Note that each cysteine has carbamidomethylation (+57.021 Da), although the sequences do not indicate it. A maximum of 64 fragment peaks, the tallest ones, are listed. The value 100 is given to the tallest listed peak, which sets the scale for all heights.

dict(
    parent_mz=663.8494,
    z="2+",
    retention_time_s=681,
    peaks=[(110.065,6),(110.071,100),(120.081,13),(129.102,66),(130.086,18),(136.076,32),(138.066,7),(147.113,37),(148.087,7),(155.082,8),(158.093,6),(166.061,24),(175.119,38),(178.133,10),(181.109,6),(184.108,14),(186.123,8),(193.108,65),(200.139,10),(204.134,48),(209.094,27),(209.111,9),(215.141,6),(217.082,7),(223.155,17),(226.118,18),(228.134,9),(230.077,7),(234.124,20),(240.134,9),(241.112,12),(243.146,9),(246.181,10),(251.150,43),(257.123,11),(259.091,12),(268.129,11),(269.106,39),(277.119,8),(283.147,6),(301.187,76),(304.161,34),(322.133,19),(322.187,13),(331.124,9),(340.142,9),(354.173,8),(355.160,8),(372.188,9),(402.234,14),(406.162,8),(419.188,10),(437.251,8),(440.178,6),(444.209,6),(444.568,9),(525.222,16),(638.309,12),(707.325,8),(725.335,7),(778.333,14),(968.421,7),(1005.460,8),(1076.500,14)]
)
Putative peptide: HMAANLSENLVK (confidence 99%)
Mods: none
Calculated mass: 1325.6762 Da
Backbone bonds with an ion: 8 of 11
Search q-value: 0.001
Measured neutral mass: 1325.684 Da
Cleavage: one end was not made by the enzyme
Explained peaks: 110.071 is imm. H, 129.102 is y1-H2O, 130.086 is y1-NH3, 147.113 is y1, 241.112 is a2, 246.181 is y2, 257.123 is internal AAN, 269.106 is b2, 322.133 is b3-H2O, 331.124 is internal SEN, 340.142 is b3, 444.209 is internal NLSE, 525.222 is b5, 638.309 is b6, 707.325 is b7-H2O, 725.335 is b7, 968.421 is b9

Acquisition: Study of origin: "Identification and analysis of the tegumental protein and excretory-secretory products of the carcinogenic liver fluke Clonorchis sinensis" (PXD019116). The study covers Rattus norvegicus and Clonorchis sinensis. Proteome characterisation of adult Clonorchis sinensis liver flukes, a carcinogenic parasite, to find excretory-secretory products, tegument proteins and outer surface proteins. Three fractions were each analysed once: 6-h culture supernatant, sequentially extracted tegument, and surface-biotinylated proteins purified by streptavidin. The peptides come from proteins digested with trypsin. Instrument used: LTQ Orbitrap Elite.